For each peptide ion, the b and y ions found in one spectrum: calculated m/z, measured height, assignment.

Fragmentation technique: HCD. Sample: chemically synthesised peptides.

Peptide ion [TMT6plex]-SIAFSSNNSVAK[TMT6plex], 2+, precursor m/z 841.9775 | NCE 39
[
- (317.2022, 100) (b1+)
- (376.2757, 72) (y1+)
- (430.2863, 75) (b2+)
- (447.3128, 79) (y2+)
- (501.3234, 92) (b3+)
- (546.3813, 23) (y3+)
- (633.4133, 22) (y4+)
- (648.3918, 50) (b4+)
- (735.4238, 25) (b5+)
- (747.4562, 18) (y5+)
- (822.4559, 15) (b6+)
- (861.4991, 10) (y6+)
- (936.4988, 8) (b7+)
- (948.5312, 14) (y7+)
- (1035.5632, 21) (y8+)
- (1050.5417, 10) (b8+)
- (1137.5737, 14) (b9+)
- (1182.6316, 12) (y9+)
- (1236.6422, 8) (b10+)
- (1253.6687, 12) (y10+)
- (1307.6793, 3) (b11+)
]

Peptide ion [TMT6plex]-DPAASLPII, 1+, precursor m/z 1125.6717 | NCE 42
[
- (245.1860, 3) (y2+)
- (342.2387, 3) (y3+)
- (345.1971, 100) (b1+)
- (442.2499, 16) (b2+)
- (513.2870, 39) (b3+)
- (584.3242, 44) (b4+)
- (671.3562, 31) (b5+)
- (784.4402, 2) (b6+)
]

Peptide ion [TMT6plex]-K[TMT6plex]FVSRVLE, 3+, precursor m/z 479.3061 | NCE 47
[
- (148.0604, 45) (y1+)
- (261.1445, 30) (y2+)
- (294.2177, 52) (b1++)
- (367.7519, 100) (b2++)
- (417.2861, 83) (b3++)
- (460.8021, 57) (b4++)
- (587.4281, 14) (b1+)
- (603.3461, 28) (y5+)
- (702.4145, 22) (y6+)
- (734.4965, 7) (b2+)
- (849.4828, 31) (y7+)
- (920.5970, 12) (b4+)
]

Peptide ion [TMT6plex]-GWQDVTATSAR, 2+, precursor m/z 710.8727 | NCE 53
[
- (175.1190, 100) (y1+)
- (246.1561, 17) (y2+)
- (287.1917, 83) (b1+)
- (333.1881, 11) (y3+)
- (434.2358, 5) (y4+)
- (473.2710, 36) (b2+)
- (505.2729, 6) (y5+)
- (601.3296, 22) (b3+)
- (606.3206, 4) (y6+)
- (705.3890, 7) (y7+)
- (716.3565, 92) (b4+)
- (815.4249, 7) (b5+)
- (820.4159, 2) (y8+)
- (916.4726, 2) (b6+)
]

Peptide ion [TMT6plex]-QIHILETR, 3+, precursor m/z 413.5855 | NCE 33
[
- (175.1190, 15) (y1+)
- (276.1666, 58) (y2+)
- (304.6895, 81) (b3++)
- (358.2288, 66) (b1+)
- (361.2315, 12) (b4++)
- (384.7218, 8) (y6++)
- (405.2092, 26) (y3+)
- (417.7736, 5) (b5++)
- (471.3128, 100) (b2+)
- (482.2949, 3) (b6++)
- (518.2933, 97) (y4+)
- (608.3718, 44) (b3+)
- (631.3774, 58) (y5+)
- (721.4558, 1) (b4+)
- (768.4363, 7) (y6+)
]

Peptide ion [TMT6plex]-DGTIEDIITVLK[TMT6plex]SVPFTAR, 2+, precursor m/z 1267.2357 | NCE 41
[
- (175.1190, 29) (y1+)
- (246.1561, 4) (y2+)
- (345.1971, 42) (b1+)
- (347.2037, 3) (y3+)
- (402.2186, 16) (b2+)
- (503.2663, 50) (b3+)
- (591.3250, 29) (y5+)
- (616.3503, 16) (b4+)
- (690.3933, 9) (y6+)
- (745.3929, 18) (b5+)
- (777.4254, 18) (y7+)
- (860.4199, 100) (b6+)
- (879.0267, 5) (b12++)
- (922.5427, 4) (b13++)
- (973.5040, 25) (b7+)
- (1086.5880, 13) (b8+)
- (1134.6832, 6) (y8+)
- (1187.6357, 9) (b9+)
- (1247.7673, 8) (y9+)
- (1346.8357, 8) (y10+)
- (1399.7882, 4) (b11+)
- (1447.8834, 11) (y11+)
- (1674.0515, 11) (y13+)
]

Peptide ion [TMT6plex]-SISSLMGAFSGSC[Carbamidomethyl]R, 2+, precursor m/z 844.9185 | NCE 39
[
- (175.1190, 45) (y1+)
- (317.2022, 100) (b1+)
- (335.1496, 8) (y2+)
- (430.2863, 35) (b2+)
- (479.2031, 14) (y4+)
- (517.3184, 31) (b3+)
- (566.2351, 11) (y5+)
- (604.3503, 45) (b4+)
- (713.3035, 10) (y6+)
- (717.4344, 45) (b5+)
- (784.3406, 8) (y7+)
- (841.3621, 26) (y8+)
- (848.4749, 22) (b6+)
- (905.4964, 29) (b7+)
- (972.4026, 19) (y9+)
- (976.5335, 32) (b8+)
- (1085.4867, 11) (y10+)
- (1123.6019, 8) (b9+)
- (1172.5187, 13) (y11+)
- (1259.5507, 31) (y12+)
- (1372.6348, 15) (y13+)
]

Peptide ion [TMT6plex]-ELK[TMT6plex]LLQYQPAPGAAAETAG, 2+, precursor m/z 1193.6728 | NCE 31
[
- (147.0764, 2) (y2+)
- (248.1241, 4) (y3+)
- (359.2128, 7) (b1+)
- (448.2038, 1) (y5+)
- (472.2969, 4) (b2+)
- (519.2409, 2) (y6+)
- (647.2995, 2) (y8+)
- (744.3522, 100) (y9+)
- (786.4817, 4) (b9++)
- (815.3893, 6) (y10+)
- (822.0002, 46) (b10++)
- (829.5547, 13) (b3+)
- (899.0374, 5) (b12++)
- (912.4421, 49) (y11+)
- (934.5559, 13) (b13++)
- (942.6389, 16) (b4+)
- (970.0745, 12) (b14++)
- (1005.5930, 8) (b15++)
- (1040.5007, 4) (y12+)
- (1055.7229, 24) (b5+)
- (1070.1144, 10) (b16++)
- (1120.6382, 4) (b17++)
- (1183.7815, 28) (b6+)
- (1346.8448, 25) (b7+)
- (1474.9033, 60) (b8+)
- (1571.9562, 2) (b9+)
- (1642.9933, 26) (b10+)
]

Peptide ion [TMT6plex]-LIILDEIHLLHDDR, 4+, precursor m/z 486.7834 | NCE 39
[
- (175.1190, 17) (y1+)
- (271.6195, 3) (y4++)
- (290.1459, 37) (y2+)
- (302.4911, 2) (y7+++)
- (328.1616, 1) (y5++)
- (343.2543, 51) (b1+)
- (384.7036, 2) (y6++)
- (405.1729, 8) (y3+)
- (453.2330, 23) (y7++)
- (456.3383, 100) (b2+)
- (509.7751, 7) (y8++)
- (542.2318, 17) (y4+)
- (569.4224, 47) (b3+)
- (574.2964, 3) (y9++)
- (631.8098, 12) (y10++)
- (655.3158, 27) (y5+)
- (682.5065, 2) (b4+)
- (688.3519, 6) (y11++)
- (768.3999, 23) (y6+)
- (797.5334, 4) (b5+)
- (905.4588, 12) (y7+)
- (926.5760, 2) (b6+)
- (1018.5428, 1) (y8+)
]

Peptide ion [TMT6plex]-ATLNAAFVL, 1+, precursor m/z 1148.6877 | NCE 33
[
- (231.1703, 1) (y2+)
- (301.2073, 18) (b1+)
- (402.2550, 33) (b2+)
- (515.3391, 33) (b3+)
- (629.3820, 64) (b4+)
- (700.4191, 77) (b5+)
- (771.4562, 100) (b6+)
- (918.5247, 84) (b7+)
- (1017.5930, 43) (b8+)
]

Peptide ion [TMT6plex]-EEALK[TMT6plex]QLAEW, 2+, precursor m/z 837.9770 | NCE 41
[
- (205.0972, 6) (y1+)
- (334.1397, 1) (y2+)
- (359.2128, 35) (b1+)
- (488.2554, 66) (b2+)
- (515.3209, 52) (b5++)
- (559.2925, 78) (b3+)
- (579.3502, 100) (b6++)
- (635.8922, 56) (b7++)
- (671.4108, 39) (b8++)
- (672.3766, 58) (b4+)
- (735.9321, 18) (b9++)
- (1003.5774, 23) (y6+)
- (1029.6345, 6) (b5+)
- (1116.6615, 11) (y7+)
- (1157.6930, 8) (b6+)
- (1187.6986, 10) (y8+)
- (1270.7771, 3) (b7+)
- (1316.7412, 7) (y9+)
- (1341.8142, 1) (b8+)
]

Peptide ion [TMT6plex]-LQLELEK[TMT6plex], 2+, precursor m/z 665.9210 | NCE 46
[
- (343.2543, 90) (b1+)
- (376.2757, 46) (y1+)
- (471.3128, 100) (b2+)
- (505.3183, 26) (y2+)
- (584.3969, 28) (b3+)
- (618.4024, 22) (y3+)
- (713.4395, 52) (b4+)
- (747.4450, 10) (y4+)
- (826.5236, 9) (b5+)
- (860.5291, 8) (y5+)
- (955.5662, 3) (b6+)
- (988.5876, 3) (y6+)
]